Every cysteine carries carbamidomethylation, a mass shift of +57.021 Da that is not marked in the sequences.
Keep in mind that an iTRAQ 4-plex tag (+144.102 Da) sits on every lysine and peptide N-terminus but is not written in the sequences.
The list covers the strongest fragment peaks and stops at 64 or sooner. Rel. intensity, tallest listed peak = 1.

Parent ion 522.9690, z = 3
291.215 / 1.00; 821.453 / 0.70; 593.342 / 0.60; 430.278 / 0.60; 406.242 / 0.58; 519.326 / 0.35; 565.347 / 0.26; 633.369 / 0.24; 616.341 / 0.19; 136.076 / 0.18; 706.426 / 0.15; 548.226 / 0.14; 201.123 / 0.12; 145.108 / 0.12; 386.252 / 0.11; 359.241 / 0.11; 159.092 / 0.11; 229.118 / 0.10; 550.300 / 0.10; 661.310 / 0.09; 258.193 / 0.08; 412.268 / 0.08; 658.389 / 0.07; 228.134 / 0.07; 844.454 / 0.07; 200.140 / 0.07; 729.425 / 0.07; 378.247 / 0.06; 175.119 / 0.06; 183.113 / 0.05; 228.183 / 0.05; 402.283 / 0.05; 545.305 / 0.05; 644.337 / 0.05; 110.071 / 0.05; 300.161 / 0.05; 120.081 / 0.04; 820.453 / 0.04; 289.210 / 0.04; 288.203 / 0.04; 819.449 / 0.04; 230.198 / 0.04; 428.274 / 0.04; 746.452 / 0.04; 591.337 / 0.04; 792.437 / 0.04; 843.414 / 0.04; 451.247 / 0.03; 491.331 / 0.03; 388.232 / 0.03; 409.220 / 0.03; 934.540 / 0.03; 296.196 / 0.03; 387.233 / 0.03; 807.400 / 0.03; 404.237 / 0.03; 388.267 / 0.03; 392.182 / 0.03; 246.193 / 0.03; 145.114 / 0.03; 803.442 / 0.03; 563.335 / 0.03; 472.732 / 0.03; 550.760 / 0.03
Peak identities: 136.076 [Imm-Y], 145.108 [intact tag], 200.140 [int LN-CO], 201.123 [int LD-CO], 228.134 [int LN], 229.118 [int LD], 230.198 [a1], 258.193 [b1], 291.215 [y1], 359.241 [b2], 388.232 [y2-H2O], 392.182 [int YLD], 402.283 [a3], 406.242 [y2], 412.268 [b3-H2O], 430.278 [b3], 519.326 [y3], 565.347 [a4], 593.342 [b4], 616.341 [y4-NH3], 633.369 [y4], 706.426 [b5], 729.425 [y5-NH3], 746.452 [y5], 803.442 [b6-H2O], 821.453 [b6], 844.454 [y6-NH3], 934.540 [b7]
Interpretation: LTAYLDLNLDK
Match confidence: 0.99
Formula: C66[13C]6H119N15[15N]2O21 | Mass error: -3.6 ppm | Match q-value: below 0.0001 | From protein: Integral membrane protein 2B (Itm2b, O89051) | Position in protein: 153-163 | Residues whose order the peaks leave open: none

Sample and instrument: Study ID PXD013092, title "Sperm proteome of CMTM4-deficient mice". Source species: Mus musculus. Sample details: material: sperm; itraq mix: Cmtm4 knockout and wild type. Proteolysis was carried out with trypsin. Spectra were acquired on Q Exactive.